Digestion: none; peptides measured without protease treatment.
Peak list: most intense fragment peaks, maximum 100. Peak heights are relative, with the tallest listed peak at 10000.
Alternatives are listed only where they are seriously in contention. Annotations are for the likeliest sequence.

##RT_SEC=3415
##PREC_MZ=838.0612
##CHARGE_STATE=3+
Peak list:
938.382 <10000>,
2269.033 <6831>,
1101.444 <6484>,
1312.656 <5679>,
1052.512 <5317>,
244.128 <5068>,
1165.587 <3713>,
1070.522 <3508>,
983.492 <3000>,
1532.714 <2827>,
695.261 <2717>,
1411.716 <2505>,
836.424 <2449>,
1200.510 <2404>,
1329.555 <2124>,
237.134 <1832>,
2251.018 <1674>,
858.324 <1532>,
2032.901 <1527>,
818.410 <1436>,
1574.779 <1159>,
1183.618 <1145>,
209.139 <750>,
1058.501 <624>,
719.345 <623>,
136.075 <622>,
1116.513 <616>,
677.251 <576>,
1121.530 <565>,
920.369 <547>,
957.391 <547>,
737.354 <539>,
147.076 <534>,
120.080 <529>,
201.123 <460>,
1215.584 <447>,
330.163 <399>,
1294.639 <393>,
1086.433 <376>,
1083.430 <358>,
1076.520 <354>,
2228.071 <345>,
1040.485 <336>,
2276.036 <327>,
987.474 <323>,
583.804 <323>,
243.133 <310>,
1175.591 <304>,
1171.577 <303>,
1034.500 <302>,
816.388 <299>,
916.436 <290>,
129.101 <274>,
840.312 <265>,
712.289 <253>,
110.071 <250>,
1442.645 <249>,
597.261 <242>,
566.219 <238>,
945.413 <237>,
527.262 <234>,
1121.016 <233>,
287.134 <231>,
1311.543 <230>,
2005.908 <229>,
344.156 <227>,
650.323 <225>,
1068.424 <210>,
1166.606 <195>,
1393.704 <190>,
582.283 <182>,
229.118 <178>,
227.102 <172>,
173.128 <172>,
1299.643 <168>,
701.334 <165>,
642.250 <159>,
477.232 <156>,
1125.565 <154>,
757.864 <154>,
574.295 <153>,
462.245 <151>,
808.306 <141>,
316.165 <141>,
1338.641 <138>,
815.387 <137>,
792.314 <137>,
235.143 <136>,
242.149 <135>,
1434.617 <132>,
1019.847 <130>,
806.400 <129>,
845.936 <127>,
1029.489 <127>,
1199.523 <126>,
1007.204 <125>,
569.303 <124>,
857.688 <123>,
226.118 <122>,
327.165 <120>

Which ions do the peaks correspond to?
147.076 [y1 +Q]; 244.128 [y2 +P]; 597.261 [y5 +HSE]; 712.289 [y6 +D]; 938.382 [y8 +PE]; 1101.444 [y9 +Y]; 1200.510 [y10 +V]; 1329.555 [y11 +E]; 1442.645 [y12 +I]; 2276.036 [y20]; 237.134 [b2 +HV]; 462.245 [b4 +PQ]; 650.323 [b6 +TS]; 737.354 [b7 +S]; 836.424 [b8 +V]; 983.492 [b9 +F]; 1070.522 [b10 +S]; 1312.656 [b12 +IE]; 1411.716 [b13 +V]; 1574.779 [b14 +Y]; 2269.033 [b20]; 226.118 [y2-H2O]; 227.102 [y2-NH3]; 695.261 [y6-NH3]; 920.369 [y8-H2O]; 1083.430 [y9-H2O]; 1311.543 [y11-H2O]; 2032.901 [y18-H2O]; 719.345 [b7-H2O]; 818.410 [b8-H2O]; 1052.512 [b10-H2O]; 1165.587 [b11-H2O]; 1294.639 [b12-H2O]; 1393.704 [b13-H2O]; 2251.018 [b20-H2O]; 209.139 [a2]; 173.128 [int. SI-CO]; 201.123 [int. SI]; 229.118 [int. EV]; 243.133 [int. IE]; 327.165 [int. PQT]; 330.163 [int. SIE]; 477.232 [int. FSIE]; 566.219 [int. PEDHS]; 110.071 [imm. H]; 120.080 [imm. F]; 136.075 [imm. Y]

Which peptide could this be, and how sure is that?
1. HVPQTSSVFSIEVYPEDHSEPQ	confident, 99%
Likely also present: EDKEINSEIIQVEATDKDLGPNG (3+, m/z 838.75): 287.134 [y3]; 344.156 [y4]; 815.387 [y8]; 916.436 [y9]; 945.413 [b8]; 987.474 [y10]; 1058.501 [b9]; 1116.513 [y11]; 1171.577 [b10]; 1215.584 [y12]; 1299.643 [b11]; 2228.071 [b20]